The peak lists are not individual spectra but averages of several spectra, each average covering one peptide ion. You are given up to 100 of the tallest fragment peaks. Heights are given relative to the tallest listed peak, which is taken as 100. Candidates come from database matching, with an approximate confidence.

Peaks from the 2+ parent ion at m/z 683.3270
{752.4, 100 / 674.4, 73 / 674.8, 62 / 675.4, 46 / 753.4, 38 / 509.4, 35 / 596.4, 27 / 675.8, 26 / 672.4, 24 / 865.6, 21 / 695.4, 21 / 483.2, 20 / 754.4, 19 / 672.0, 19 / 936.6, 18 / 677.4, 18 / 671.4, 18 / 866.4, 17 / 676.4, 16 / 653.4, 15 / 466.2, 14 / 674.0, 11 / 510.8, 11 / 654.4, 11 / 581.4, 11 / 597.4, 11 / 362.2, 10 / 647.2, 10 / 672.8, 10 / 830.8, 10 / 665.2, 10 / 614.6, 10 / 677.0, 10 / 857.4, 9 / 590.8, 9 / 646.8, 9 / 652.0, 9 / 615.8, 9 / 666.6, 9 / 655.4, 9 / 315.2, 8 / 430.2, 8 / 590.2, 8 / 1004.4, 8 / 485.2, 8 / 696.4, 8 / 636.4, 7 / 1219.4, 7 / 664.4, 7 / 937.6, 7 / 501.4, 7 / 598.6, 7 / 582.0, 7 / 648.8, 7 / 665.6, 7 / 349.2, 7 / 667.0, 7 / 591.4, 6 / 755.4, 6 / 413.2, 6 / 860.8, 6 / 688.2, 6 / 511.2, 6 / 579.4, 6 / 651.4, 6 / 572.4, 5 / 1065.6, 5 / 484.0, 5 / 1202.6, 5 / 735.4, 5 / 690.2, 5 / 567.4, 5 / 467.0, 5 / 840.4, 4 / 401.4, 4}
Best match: SVNEALGWM(ox)NTK (near certain)
Modifications: oxidation on M9 | Theoretical neutral mass: 1364.6395 Da | Share of listed intensity explained: 44% | Bonds covered: 7 of 11
Peaks accounted for: y6 (752.4); precursor-H2O++ (674.4); y6 iso1 (753.4); y4 (509.4); b6-H2O (596.4); y7 (865.6); y5 (695.4); y8 (936.6); y5-H2O (677.4); b7 (671.4); b7-H2O (653.4); y3 (362.2); b8 (857.4); b4 (430.2); b9 (1004.4); y5 iso1 (696.4); y8 iso1 (937.6); b5 (501.4); b4-NH3 (413.2); y9 (1065.6); b11-NH3 (1202.6); y6-NH3 (735.4); b8-NH3 (840.4)

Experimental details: The sample analysed here came from Danio rerio. Fragmentation type: CID. Fragment m/z values are accurate only to about 0.5.